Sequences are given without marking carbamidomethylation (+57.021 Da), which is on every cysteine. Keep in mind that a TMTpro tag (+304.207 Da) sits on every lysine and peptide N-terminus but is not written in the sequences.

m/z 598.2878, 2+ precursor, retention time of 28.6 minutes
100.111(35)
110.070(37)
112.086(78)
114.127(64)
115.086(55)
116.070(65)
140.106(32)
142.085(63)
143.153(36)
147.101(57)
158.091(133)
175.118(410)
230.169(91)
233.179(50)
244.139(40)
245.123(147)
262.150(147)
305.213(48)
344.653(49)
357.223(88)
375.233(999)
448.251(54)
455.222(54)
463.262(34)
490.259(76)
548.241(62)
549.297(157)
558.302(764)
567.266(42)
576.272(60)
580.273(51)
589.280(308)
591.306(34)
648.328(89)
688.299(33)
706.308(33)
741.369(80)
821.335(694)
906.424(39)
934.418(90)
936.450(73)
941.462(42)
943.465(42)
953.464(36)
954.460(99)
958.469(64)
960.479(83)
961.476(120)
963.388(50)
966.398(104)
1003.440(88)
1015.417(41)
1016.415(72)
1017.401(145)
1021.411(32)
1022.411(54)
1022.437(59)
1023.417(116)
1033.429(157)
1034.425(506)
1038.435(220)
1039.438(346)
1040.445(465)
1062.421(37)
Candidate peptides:
#1 Y[Phospho]GTDLSR (99%)
Modified residues: phosphorylation on Y1; Elemental formula: C42[13C]7H80N11[15N]2O19P; Precursor error: +0.3 ppm; Share of listed intensity explained: 44%; Cleavages seen: 6 of 6; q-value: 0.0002; Protein: Sodium/potassium-transporting ATPase subunit alpha-1 (ATP1A1, P05023)
Fragment ions: 375.233 y3 | 821.335 b4 | 175.118 y1 | 589.280 parent-H2O^2+ | 549.297 parent-H3PO4^2+ | 262.150 y2 | 245.123 y2-NH3 | 158.091 y1-NH3 | 934.418 b5 | 648.328 y6 | 1003.440 b6-H2O | 357.223 y3-H2O | 112.086 Imm-R-NH3 | 490.259 y4 | 548.241 b1 | 305.213 intact tag | 244.139 y2-H2O | 906.424 a5 | 591.306 y5 | 706.308 b3 | 688.299 b3-H2O

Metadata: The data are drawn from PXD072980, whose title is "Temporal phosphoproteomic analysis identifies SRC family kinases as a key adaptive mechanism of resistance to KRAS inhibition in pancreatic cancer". In terms of species, the sample is from Homo sapiens. Sample details: strain: SU.86.86; material: pancreatic cancer cells. Digestion: trypsin. Instrument used: Orbitrap Exploris 480. Fragmentation used: HCD.